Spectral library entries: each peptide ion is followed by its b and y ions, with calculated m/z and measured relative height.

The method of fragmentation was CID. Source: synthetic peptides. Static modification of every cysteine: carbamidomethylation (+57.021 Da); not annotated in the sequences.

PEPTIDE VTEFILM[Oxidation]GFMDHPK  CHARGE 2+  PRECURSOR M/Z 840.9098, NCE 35
244.166; 68 (y2)
330.166; 34 (b3)
381.224; 48 (y3)
416.195; 14 (y7^2)
477.234; 87 (b4)
489.712; 68 (y8^2)
496.251; 62 (y4)
546.254; 61 (y9^2)
590.318; 112 (b5)
602.796; 89 (y10^2)
627.292; 37 (y5)
676.331; 299 (y11^2)
703.403; 312 (b6)
719.331; 98 (b12^2)
740.852; 203 (y12^2)
767.857; 206 (b13^2)
774.360; 248 (y6)
791.376; 231 (y13^2)
850.438; 30 (b7)
907.459; 33 (b8)
978.417; 822 (y8)
1054.528; 47 (b9)
1091.501; 999 (y9)
1185.568; 49 (b10)
1204.585; 237 (y10)
1300.595; 55 (b11)
1351.654; 82 (y11)
1437.654; 350 (b12)
1480.696; 12 (y12)
1534.707; 119 (b13)
1581.744; 10 (y13)

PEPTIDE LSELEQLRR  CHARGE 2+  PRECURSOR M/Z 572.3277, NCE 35
175.119; 237 (y1)
201.123; 54 (b2)
286.685; 130 (y4^2)
330.166; 144 (b3)
331.220; 42 (y2)
351.206; 26 (y5^2)
407.748; 999 (y6^2)
443.250; 82 (b4)
444.304; 111 (y3)
472.270; 140 (y7^2)
485.272; 24 (b8^2)
515.786; 246 (y8^2)
572.363; 2 (y4)
700.351; 34 (b6)
701.405; 50 (y5)
813.435; 43 (b7)
814.489; 37 (y6)
943.532; 26 (y7)
969.536; 584 (b8)
1030.564; 7 (y8)

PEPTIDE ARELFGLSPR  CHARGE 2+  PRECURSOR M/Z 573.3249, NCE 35
175.119; 106 (y1)
228.146; 191 (b2)
265.158; 1 (y5^2)
272.172; 203 (y2)
309.174; 4 (b5^2)
338.692; 9 (y6^2)
357.188; 142 (b3)
359.204; 291 (y3)
394.227; 9 (b7^2)
395.235; 4 (y7^2)
437.743; 13 (b8^2)
459.756; 40 (y8^2)
470.272; 96 (b4)
472.288; 114 (y4)
486.269; 14 (b9^2)
529.309; 999 (y5)
537.806; 119 (y9^2)
617.341; 134 (b5)
674.362; 133 (b6)
676.378; 784 (y6)
787.446; 461 (b7)
789.462; 618 (y7)
874.478; 860 (b8)
918.504; 902 (y8)
971.531; 106 (b9)

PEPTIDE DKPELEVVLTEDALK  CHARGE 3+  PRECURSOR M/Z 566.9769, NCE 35
166.121; 1 (y3^2)
171.095; 2 (b3^2)
244.129; 56 (b2)
260.197; 56 (y2)
288.155; 10 (y5^2)
292.158; 6 (b5^2)
331.234; 32 (y3)
338.679; 73 (y6^2)
341.182; 9 (b3)
356.679; 58 (b6^2)
395.221; 146 (y7^2)
406.213; 353 (b7^2)
444.755; 143 (y8^2)
446.261; 119 (y4)
455.748; 692 (b8^2)
470.225; 30 (b4)
494.290; 68 (y9^2)
512.290; 714 (b9^2)
575.304; 309 (y5)
583.309; 48 (b5)
615.353; 16 (y11^2)
627.335; 80 (b11^2)
676.351; 999 (y6)
679.874; 49 (y12^2)
684.848; 42 (b12^2)
712.351; 222 (b6)
720.367; 179 (b13^2)
728.401; 36 (y13^2)
776.909; 357 (b14^2)
789.435; 555 (y7)
792.448; 17 (y14^2)
811.420; 480 (b7)
888.504; 131 (y8)
910.488; 317 (b8)
987.572; 27 (y9)
1023.572; 30 (b9)
1124.620; 1 (b10)

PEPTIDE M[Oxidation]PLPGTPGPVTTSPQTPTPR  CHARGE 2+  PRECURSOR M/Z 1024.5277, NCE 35
358.180; 102 (b3)
373.219; 10 (y3)
455.232; 8 (b4)
470.272; 58 (y4)
512.254; 19 (b5)
543.283; 7 (y10^2)
571.320; 23 (y5)
613.301; 161 (b6)
641.344; 22 (y12^2)
669.854; 7 (y13^2)
699.378; 19 (y6)
710.354; 5 (b7)
718.381; 320 (y14^2)
767.376; 25 (b8)
768.904; 33 (y15^2)
796.431; 158 (y7)
797.415; 47 (y16^2)
845.942; 956 (y17^2)
864.428; 9 (b9)
883.463; 108 (y8)
902.484; 583 (y18^2)
951.010; 41 (y19^2)
963.497; 49 (b10)
984.511; 97 (y9)
1064.544; 13 (b11)
1085.559; 129 (y10)
1165.592; 25 (b12)
1184.627; 9 (y11)
1252.624; 28 (b13)
1281.680; 86 (y12)
1338.701; 69 (y13)
1349.677; 6 (b14)
1435.754; 999 (y14)
1477.736; 14 (b15)
1536.802; 33 (y15)
1578.783; 25 (b16)
1593.823; 36 (y16)
1675.836; 4 (b17)
1690.876; 535 (y17)
1776.884; 9 (b18)
1803.960; 17 (y18)
1873.936; 12 (b19)

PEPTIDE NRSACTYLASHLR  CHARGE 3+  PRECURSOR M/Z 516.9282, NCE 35
175.119; 60 (y1)
213.135; 49 (y3^2)
215.114; 7 (b4^2)
256.651; 49 (y4^2)
271.151; 15 (b2)
288.203; 103 (y2)
292.169; 85 (y5^2)
295.129; 9 (b5^2)
345.653; 26 (b6^2)
348.711; 151 (y6^2)
425.262; 155 (y3)
427.185; 141 (b7^2)
429.220; 168 (b4)
430.243; 90 (y7^2)
480.767; 199 (y8^2)
483.727; 127 (b8^2)
512.294; 389 (y4)
560.782; 18 (y9^2)
583.331; 999 (y5)
589.251; 104 (b5)
596.301; 18 (y10^2)
631.291; 67 (b11^2)
639.817; 32 (y11^2)
687.833; 92 (b12^2)
690.299; 343 (b6)
696.415; 539 (y6)
717.867; 14 (y12^2)
853.362; 383 (b7)
859.478; 67 (y7)
960.526; 13 (y8)
966.446; 70 (b8)
1037.483; 23 (b9)
1124.515; 11 (b10)

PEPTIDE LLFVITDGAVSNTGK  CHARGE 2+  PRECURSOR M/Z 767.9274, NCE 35
227.175; 32 (b2)
305.182; 75 (y3)
338.685; 1 (y7^2)
367.196; 2 (y8^2)
374.244; 202 (b3)
419.225; 207 (y4)
473.312; 398 (b4)
475.233; 16 (y10^2)
506.257; 798 (y5)
531.775; 22 (y11^2)
581.309; 10 (y12^2)
586.396; 324 (b5)
605.325; 368 (y6)
654.843; 277 (y13^2)
676.362; 132 (y7)
687.444; 168 (b6)
711.385; 22 (y14^2)
733.384; 492 (y8)
802.471; 194 (b7)
848.411; 448 (y9)
859.492; 70 (b8)
930.529; 307 (b9)
949.458; 999 (y10)
1029.598; 486 (b10)
1062.543; 649 (y11)
1116.630; 170 (b11)
1161.611; 220 (y12)
1230.673; 28 (b12)
1308.679; 128 (y13)
1331.721; 88 (b13)
1388.742; 19 (b14)
1421.763; 2 (y14)

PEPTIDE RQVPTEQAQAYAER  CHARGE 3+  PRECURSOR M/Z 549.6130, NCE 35
175.119; 26 (y1)
241.148; 5 (b4^2)
269.635; 13 (y4^2)
285.167; 18 (b2)
291.672; 4 (b5^2)
304.162; 107 (y2)
305.153; 21 (y5^2)
356.193; 95 (b6^2)
369.182; 161 (y6^2)
375.199; 320 (y3)
384.235; 434 (b3)
404.701; 90 (y7^2)
420.222; 155 (b7^2)
455.741; 698 (b8^2)
468.730; 115 (y8^2)
481.288; 9 (b4)
519.770; 494 (b9^2)
533.252; 37 (y9^2)
538.262; 999 (y4)
555.289; 51 (b10^2)
582.336; 53 (b5)
609.299; 654 (y5)
632.302; 389 (y11^2)
636.820; 376 (b11^2)
672.339; 110 (b12^2)
681.836; 25 (y12^2)
711.378; 141 (b6)
737.358; 652 (y6)
745.865; 1 (y13^2)
808.395; 201 (y7)
839.437; 119 (b7)
910.474; 107 (b8)
936.453; 49 (y8)
1038.533; 9 (b9)
1065.496; 2 (y9)
1109.570; 7 (b10)
1166.544; 1 (y10)

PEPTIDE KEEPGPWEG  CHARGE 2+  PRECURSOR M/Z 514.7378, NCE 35
205.082; 41 (y2)
258.145; 21 (b2)
271.134; 1 (b5^2)
387.187; 645 (b3)
391.161; 25 (y3)
412.701; 52 (b7^2)
477.222; 999 (b8^2)
484.240; 23 (b4)
488.214; 62 (y4)
541.262; 68 (b5)
545.235; 25 (y5)
638.314; 20 (b6)
642.288; 762 (y6)
771.331; 60 (y7)
824.394; 225 (b7)
900.373; 1 (y8)
953.436; 4 (b8)

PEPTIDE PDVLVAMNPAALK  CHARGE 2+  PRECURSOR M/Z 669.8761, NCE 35
213.087; 103 (b2)
260.197; 30 (y2)
307.187; 1 (y6^2)
312.155; 275 (b3)
331.234; 34 (y3)
402.271; 9 (y4)
408.226; 8 (y8^2)
425.239; 272 (b4)
499.324; 147 (y5)
514.302; 24 (y10^2)
524.308; 350 (b5)
595.345; 249 (b6)
613.367; 301 (y6)
621.350; 34 (y12^2)
726.385; 121 (b7)
744.407; 512 (y7)
815.444; 999 (y8)
840.428; 76 (b8)
914.513; 531 (y9)
937.481; 11 (b9)
1008.518; 36 (b10)
1027.597; 205 (y10)
1079.555; 67 (b11)
1126.665; 70 (y11)
1192.639; 82 (b12)
1241.692; 13 (y12)